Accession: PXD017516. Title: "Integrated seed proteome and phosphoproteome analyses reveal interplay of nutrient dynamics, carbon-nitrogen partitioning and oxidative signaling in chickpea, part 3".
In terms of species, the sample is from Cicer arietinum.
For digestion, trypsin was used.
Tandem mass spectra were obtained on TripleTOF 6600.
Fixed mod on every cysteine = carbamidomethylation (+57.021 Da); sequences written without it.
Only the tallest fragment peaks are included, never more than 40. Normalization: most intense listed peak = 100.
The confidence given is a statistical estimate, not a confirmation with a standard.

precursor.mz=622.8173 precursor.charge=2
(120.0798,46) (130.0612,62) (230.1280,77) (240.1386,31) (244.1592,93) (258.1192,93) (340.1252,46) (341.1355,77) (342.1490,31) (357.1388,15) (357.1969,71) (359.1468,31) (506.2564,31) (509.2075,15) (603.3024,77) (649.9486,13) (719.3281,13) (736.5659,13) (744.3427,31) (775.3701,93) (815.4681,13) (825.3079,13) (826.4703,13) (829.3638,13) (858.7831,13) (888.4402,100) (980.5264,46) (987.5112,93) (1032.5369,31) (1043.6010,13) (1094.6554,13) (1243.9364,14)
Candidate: AWVIGDPFDPK (confidence 99%)
PTMs: none | Calculated monoisotopic mass: 1243.6237 Da | Bonds covered: 6 of 10 | Source protein: Aldehyde dehydrogenase 1 (LOC101493969, A0A1S2YE03) | Protein's organism: Cicer arietinum | Precursor neutral mass: 1243.620 Da | Order not shown by the fragments: A1-W2, G5-D6, F8-D9, P10-K11
Fragment assignments: 120.0798 imm F, 230.1280 a2, 244.1592 y2, 258.1192 b2, 357.1969 b3, 506.2564 y4, 603.3024 y5, 775.3701 y7, 888.4402 y8, 987.5112 y9